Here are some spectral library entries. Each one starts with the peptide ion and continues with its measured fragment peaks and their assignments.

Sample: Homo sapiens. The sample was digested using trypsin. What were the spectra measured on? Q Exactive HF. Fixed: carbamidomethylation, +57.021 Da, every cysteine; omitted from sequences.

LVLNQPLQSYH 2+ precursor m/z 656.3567
147.113[4.8];
156.077[100.0] "y1";
165.102[5.3];
173.128[10.6];
183.113[10.3];
185.164[54.7] "a2";
197.103[5.3];
199.109[11.6];
200.140[13.1];
201.123[8.1];
202.109[7.9];
207.113[6.3];
213.161[38.1] "b2";
225.098[42.0];
227.101[7.5];
228.133[15.4];
242.151[4.5];
243.108[51.6];
249.100[5.4];
253.093[9.4];
257.138[4.4];
276.134[13.6];
290.161[5.8];
319.142[8.1] "y2";
326.241[5.0] "b3";
338.182[8.9];
339.205[12.7] "internal QPL";
342.130[13.5];
342.177[11.0];
356.196[6.8];
372.225[8.1];
375.204[6.0];
406.170[13.0] "y3";
408.223[5.5];
426.229[5.2];
452.251[4.8];
457.257[7.9];
467.241[4.9];
485.256[17.1];
486.253[5.2];
517.208[10.7] "y4-NH3";
534.235[5.3] "y4";
561.263[5.8];
569.768[10.0];
576.301[4.7];
594.314[16.9];
604.299[9.0];
611.289[4.7];
616.281[8.8];
617.303[10.7];
622.306[21.2];
625.280[22.2];
628.258[8.0];
647.311[5.4] "y5";
674.814[5.0];
716.378[5.6];
727.328[5.5] "y6-NH3";
744.361[40.7] "y6";
855.405[11.3] "y7-NH3";
856.396[5.2];
859.444[5.7];
986.466[6.3] "y8";
1099.564[4.6] "y9";
1249.532[5.9]
Reliability: confident

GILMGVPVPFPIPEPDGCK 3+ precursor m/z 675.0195
143.118[24.4] "a2";
147.112[7.6] "y1";
169.134[21.0];
171.114[20.9] "b2";
173.128[3.6];
175.120[6.3];
183.149[37.7] "internal PI-CO";
185.164[4.3];
189.070[4.2] "internal MG";
197.130[17.0];
199.108[11.8] "internal PE-CO";
199.180[3.6];
201.122[5.2];
210.149[7.3];
211.143[13.7] "internal PI";
217.134[38.6];
225.159[3.6];
227.104[16.8] "internal PE";
239.177[6.4];
245.130[29.9] "internal LM";
246.130[5.0];
254.150[5.7] "internal GVP";
270.107[3.9] "internal PDG";
284.196[24.3] "b3";
294.180[6.1] "internal PVP";
302.155[8.1] "internal LMG";
327.204[3.6];
335.147[5.9];
339.240[5.4];
342.180[9.7] "internal PFP";
364.162[22.1] "y3";
365.171[3.7];
367.232[4.0];
373.226[5.0];
385.192[3.9] "internal MGVP";
401.671[12.1] "y7 2+";
427.270[5.0];
430.137[7.3] "internal PDGC";
430.252[4.3];
441.254[6.0];
448.149[4.4];
455.269[8.1];
458.245[5.3];
498.279[4.0];
526.305[4.0];
543.335[7.4];
553.312[4.0] "b6-H2O";
558.234[8.1] "y5-H2O";
571.334[9.8] "b6";
576.242[86.2] "y5";
577.253[19.7];
597.341[6.9];
656.239[4.9];
687.269[4.2] "y6-H2O";
694.297[7.6];
767.456[7.0] "b8";
768.447[4.5];
784.328[6.2] "y7-H2O";
802.340[100.0] "y7";
915.421[4.2] "y8";
1011.572[5.7] "b10";
1012.471[27.7] "y9";
1256.600[8.4] "y11";
1257.587[6.4]
Reliability: confident

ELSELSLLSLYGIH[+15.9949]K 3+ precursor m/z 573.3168
143.118[17.8];
147.113[29.3] "y1";
157.135[10.5];
171.114[9.9];
173.128[51.7];
175.118[22.6];
182.156[11.6];
183.112[10.6];
187.107[10.0];
197.130[27.8];
199.072[18.0];
199.181[12.5];
201.123[37.3];
203.785[8.0];
210.150[100.0];
211.151[15.2];
214.180[9.8];
215.138[39.0] "a2";
217.082[37.4];
225.123[12.0] "b2-H2O";
227.174[16.6];
228.159[20.9];
235.640[9.0] "y4 2+";
249.159[9.6];
268.216[16.2];
268.712[13.6];
275.372[8.7];
283.139[34.0] "y2-NH3";
296.195[20.5];
298.152[8.8];
300.163[24.3] "y2";
312.153[38.1] "b3-H2O";
324.163[10.9] "internal GIH[+15.9949]";
330.165[17.9] "b3";
331.749[22.2];
336.230[14.6];
337.211[21.7];
340.263[9.8];
391.219[8.6];
399.187[14.1];
413.254[9.4] "y3";
423.186[12.6];
441.195[12.2] "b4-H2O";
451.241[8.6];
453.243[10.7] "y4-NH3";
453.337[16.3];
470.269[88.9] "y4";
485.207[11.5];
494.269[11.2];
623.305[24.5];
633.328[74.8] "y5";
634.340[25.3];
641.307[22.5] "b6-H2O";
696.529[10.6];
746.412[12.0] "y6";
787.403[9.0];
833.445[37.5] "y7";
839.436[20.3];
946.515[11.0] "y8";
1475.380[9.4]
Reliability: probable

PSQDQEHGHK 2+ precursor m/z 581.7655
147.113[32.0] "y1";
156.077[12.9];
157.097[74.6] "a2";
181.061[11.9];
185.092[61.7] "b2";
195.088[42.7] "internal HG";
202.122[14.4];
209.492[14.3];
209.514[26.0];
244.096[13.4];
266.163[32.9] "y2-H2O";
284.171[21.4] "y2";
295.142[31.1] "b3-H2O";
307.525[12.2];
314.136[17.6];
331.128[12.8] "internal SQD";
341.195[53.7] "y3";
428.173[24.3] "b4";
460.243[24.5] "y4-H2O";
478.255[58.6] "y4";
480.720[21.2] "y8-H2O 2+";
481.223[49.9];
481.717[12.1];
490.226[15.4];
494.718[18.1];
508.721[17.2] "b9 2+";
513.496[12.7];
521.213[13.4];
524.730[13.0] "y9-NH3 2+";
533.244[49.5] "y9 2+";
572.755[24.7] "parent-H2O 2+";
573.256[28.2] "parent-NH3 2+";
607.303[23.6] "y5";
718.339[23.4] "y6-NH3";
719.332[14.8];
725.291[13.8];
735.354[30.2] "y6";
782.307[18.0];
794.328[13.9];
822.345[14.3] "b7";
822.623[12.5];
832.357[33.2] "y7-H2O";
833.337[20.8] "y7-NH3";
834.371[13.9];
850.376[79.3] "y7";
851.390[26.3];
872.382[13.3];
919.361[14.4];
937.395[14.1];
961.412[40.6] "y8-NH3";
978.433[21.1] "y8";
988.430[13.5];
1034.437[16.0];
1047.450[28.4] "y9-H2O";
1048.470[14.6];
1065.472[100.0] "y9";
1066.488[51.7];
1199.648[13.4]
Reliability: confident